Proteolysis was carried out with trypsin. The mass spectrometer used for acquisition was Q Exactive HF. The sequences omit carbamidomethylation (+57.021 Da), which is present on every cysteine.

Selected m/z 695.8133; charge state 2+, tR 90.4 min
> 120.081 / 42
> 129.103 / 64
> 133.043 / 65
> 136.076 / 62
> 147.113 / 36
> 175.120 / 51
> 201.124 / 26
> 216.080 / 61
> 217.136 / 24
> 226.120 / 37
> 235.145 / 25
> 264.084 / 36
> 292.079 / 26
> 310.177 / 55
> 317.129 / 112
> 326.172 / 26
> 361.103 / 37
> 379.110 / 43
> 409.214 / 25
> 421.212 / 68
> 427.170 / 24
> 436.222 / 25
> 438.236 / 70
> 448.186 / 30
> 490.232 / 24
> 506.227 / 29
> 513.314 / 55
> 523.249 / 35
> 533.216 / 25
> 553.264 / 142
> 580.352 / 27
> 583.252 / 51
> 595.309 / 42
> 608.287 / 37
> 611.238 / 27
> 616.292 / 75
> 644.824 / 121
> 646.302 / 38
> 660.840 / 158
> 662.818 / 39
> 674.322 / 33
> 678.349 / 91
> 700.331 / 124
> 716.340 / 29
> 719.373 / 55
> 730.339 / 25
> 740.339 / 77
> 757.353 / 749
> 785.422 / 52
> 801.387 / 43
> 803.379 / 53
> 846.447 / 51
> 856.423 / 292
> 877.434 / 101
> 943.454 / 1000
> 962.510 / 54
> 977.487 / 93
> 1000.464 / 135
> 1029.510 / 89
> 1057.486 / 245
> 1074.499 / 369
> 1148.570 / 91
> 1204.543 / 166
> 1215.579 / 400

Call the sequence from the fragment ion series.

The precursor sits at m/z 695.8133 with charge 2+, so the neutral mass is 1389.612 Da.

y ladder, starting at 19.018 for water plus a proton, read from the C-terminus:
y1 147.113: +128.095 = K
y2 310.177: +163.064 = Y
y3 438.236: +128.059 = Q
y4 553.264: +115.028 = D
y5 700.331: +147.067 = F
y6 757.353: +57.022 = G
y7 856.423: +99.070 = V
y8 943.454: +87.031 = S
y9 1074.499: +131.045 = M
From the final y ion to the whole peptide (MH+): 316.12 = possibly C(+57.02) + R

Together the steps give (316.12 Da)MSVGFDQYK, with each open stretch written as its mass.

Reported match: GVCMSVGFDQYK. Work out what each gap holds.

GVC[Carbamidomethyl] accounts for the 316.12 gap (calc. 316.121).
Total: 1389.606 Da calculated, 1389.612 Da from the precursor.

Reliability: 99%
Marked peaks:
147.113 → y1
310.177 → y2
438.236 → y3
553.264 → y4
700.331 → y5
757.353 → y6
856.423 → y7
943.454 → y8
1074.499 → y9
317.129 → b3
421.212 → y3-NH3
129.103 → a2
264.084 → internal CM-CO
292.079 → internal CM
361.103 → internal CMS-H2O
379.110 → internal CMS
448.186 → internal GFDQ
120.081 → imm(F)
133.043 → imm(C(cam))
136.076 → imm(Y)